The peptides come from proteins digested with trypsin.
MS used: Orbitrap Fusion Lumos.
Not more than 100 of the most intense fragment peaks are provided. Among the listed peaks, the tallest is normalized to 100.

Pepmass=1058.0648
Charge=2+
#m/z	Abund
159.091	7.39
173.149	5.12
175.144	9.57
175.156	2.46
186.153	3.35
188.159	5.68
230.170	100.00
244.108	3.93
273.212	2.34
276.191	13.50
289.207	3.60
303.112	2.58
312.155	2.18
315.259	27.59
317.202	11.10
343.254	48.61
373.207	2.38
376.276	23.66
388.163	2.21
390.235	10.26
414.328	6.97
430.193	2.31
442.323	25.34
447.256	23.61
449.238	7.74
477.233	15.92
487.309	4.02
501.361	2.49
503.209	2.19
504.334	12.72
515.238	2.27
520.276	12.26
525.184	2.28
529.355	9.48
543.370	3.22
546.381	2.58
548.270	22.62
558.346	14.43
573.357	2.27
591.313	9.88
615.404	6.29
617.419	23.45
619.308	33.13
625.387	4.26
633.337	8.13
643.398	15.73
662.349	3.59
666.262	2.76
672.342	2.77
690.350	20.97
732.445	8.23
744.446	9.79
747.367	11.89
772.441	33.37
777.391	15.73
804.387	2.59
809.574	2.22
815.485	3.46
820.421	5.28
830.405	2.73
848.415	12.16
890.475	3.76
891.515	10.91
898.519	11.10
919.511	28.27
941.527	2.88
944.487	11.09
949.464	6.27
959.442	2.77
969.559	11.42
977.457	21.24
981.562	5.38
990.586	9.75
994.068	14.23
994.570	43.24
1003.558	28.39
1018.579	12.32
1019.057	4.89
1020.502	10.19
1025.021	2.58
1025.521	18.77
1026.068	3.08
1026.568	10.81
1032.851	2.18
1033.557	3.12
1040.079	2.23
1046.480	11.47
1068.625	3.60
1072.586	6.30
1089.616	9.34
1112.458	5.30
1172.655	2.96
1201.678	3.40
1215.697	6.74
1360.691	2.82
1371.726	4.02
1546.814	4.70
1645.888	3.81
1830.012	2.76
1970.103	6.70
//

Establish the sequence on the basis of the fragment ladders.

Precursor (2+) at m/z 1058.0648: neutral mass 2114.115 Da.

y series, read from the C-terminus, starting from water plus a proton (19.018):
y1 376.276: +357.258 = K(+229.16)
y2 504.334: +128.058 = Q
y3 617.419: +113.085 = L/I
y4 732.445: +115.026 = D
The gap from the last y ion to the whole peptide (MH+) is 1382.68, which corresponds to an unresolved gap

The b ladder begins at 1.007 (a proton) and is read from the N-terminus:
b1 343.254: +342.247 = L/I with the terminal +229.16
b2 442.323: +99.069 = V
b3 529.355: +87.032 = S
b4 643.398: +114.043 = N
b5 772.441: +129.043 = E
b6 919.511: +147.070 = F
b7 1018.579: +99.068 = V
b8 1089.616: +71.037 = A

Between the cleavages of b 1089.616 and y 732.445, by the precursor mass: 294.07 = tentatively M(+15.99) + M(+15.99)

Combined: (+229.16)-LVSNEFVA(294.07 Da)DLQK(+229.16). These steps give only the mass of each gap. Leu and Ile weigh the same, so both are written L.

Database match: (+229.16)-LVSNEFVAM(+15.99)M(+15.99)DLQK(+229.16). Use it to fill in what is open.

- M(+15.99)M(+15.99): calculated 294.071, observed 294.07
Total: 2114.116 Da calculated, 2114.115 Da from the precursor.

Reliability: secure
Peak annotations: cleaved tag = 230.17 | a1 = 315.26 | b1 = 343.25 | y1 = 376.28 | a2 = 414.33 | internal VSNE = 430.19 | b2 = 442.32 | y2-NH3 = 487.31 | a3 = 501.36 | y2 = 504.33 | b3 = 529.36 | a4 = 615.40 | y3 = 617.42 | b4-H2O = 625.39 | b4 = 643.40 | y4 = 732.45 | a5 = 744.45 | b5 = 772.44 | y5-CH4SO = 815.49 | a6 = 891.52 | b6 = 919.51 | a7 = 990.59 | b7 = 1018.58 | parent-CH4SO++ = 1026.07 | y7-CH4SO = 1033.56 | b8-NH3 = 1072.59 | b8 = 1089.62 | b9-CH4SO = 1172.66